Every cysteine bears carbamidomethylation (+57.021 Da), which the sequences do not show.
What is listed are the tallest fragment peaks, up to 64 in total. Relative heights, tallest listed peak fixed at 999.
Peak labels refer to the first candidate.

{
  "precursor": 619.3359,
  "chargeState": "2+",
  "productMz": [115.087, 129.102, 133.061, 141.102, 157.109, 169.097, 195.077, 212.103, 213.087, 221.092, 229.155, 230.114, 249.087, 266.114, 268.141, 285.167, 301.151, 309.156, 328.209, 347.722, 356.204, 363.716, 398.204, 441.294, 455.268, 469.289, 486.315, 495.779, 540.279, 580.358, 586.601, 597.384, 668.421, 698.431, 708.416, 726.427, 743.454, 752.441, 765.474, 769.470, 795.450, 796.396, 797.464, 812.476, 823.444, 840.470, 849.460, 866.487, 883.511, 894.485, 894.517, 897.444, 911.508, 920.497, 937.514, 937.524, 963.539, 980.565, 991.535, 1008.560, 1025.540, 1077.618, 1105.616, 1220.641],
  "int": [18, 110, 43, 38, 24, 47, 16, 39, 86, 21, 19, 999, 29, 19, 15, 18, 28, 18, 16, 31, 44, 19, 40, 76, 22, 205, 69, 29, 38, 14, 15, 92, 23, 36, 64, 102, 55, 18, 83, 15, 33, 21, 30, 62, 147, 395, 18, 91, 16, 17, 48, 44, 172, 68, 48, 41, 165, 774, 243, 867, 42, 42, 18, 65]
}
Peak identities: 133.06 is y(1) +N; 230.11 is y(2) +P; 301.15 is y(3) +A; 398.20 is y(4) +P; 285.17 is b(2) +RQ; 356.20 is b(3) +A; 469.29 is b(4) +I; 597.38 is b(5) +K; 726.43 is b(6) +E; 363.72 is b(6)++; 840.47 is b(7) +N; 937.52 is b(8) +P; 1008.56 is b(9) +A; 1105.62 is b(10) +P; 212.10 is y(2)-H2O; 213.09 is y(2)-NH3; 268.14 is b(2)-NH3; 580.36 is b(5)-NH3; 708.42 is b(6)-H2O; 823.44 is b(7)-NH3; 920.50 is b(8)-NH3; 991.54 is b(9)-NH3; 495.78 is b(9)-H2O++; 328.21 is a(3); 441.29 is a(4); 698.43 is a(6); 812.48 is a(7); 980.57 is a(9); 1077.62 is a(10); 141.10 is int. PA-CO; 169.10 is int. PA
What it could be:
1. RQAIKENPAPN - secure
Modified residues: none | Cleavages seen: 9 of 10 | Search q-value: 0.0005 | Residues whose order the peaks leave open: R1-Q2

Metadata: Taxonomy: Caenorhabditis elegans. Conditions of this sample: strain: syp-4::ha(ie29); gfp::cosa-1(meIs8); genotype: HA-tagged SYP-4, GFP-tagged COSA-1; material: meiotic nuclei from germline; time: young adult (48 hours after L1); medium: peptone-enriched nematode growth medium with E. coli OP50; treatment: bait: anti-HA antibody (SYP-4::HA); extract: anti-HA immunoprecipitation, in-gel digestion. Enzymatic digestion was performed using chymotrypsin.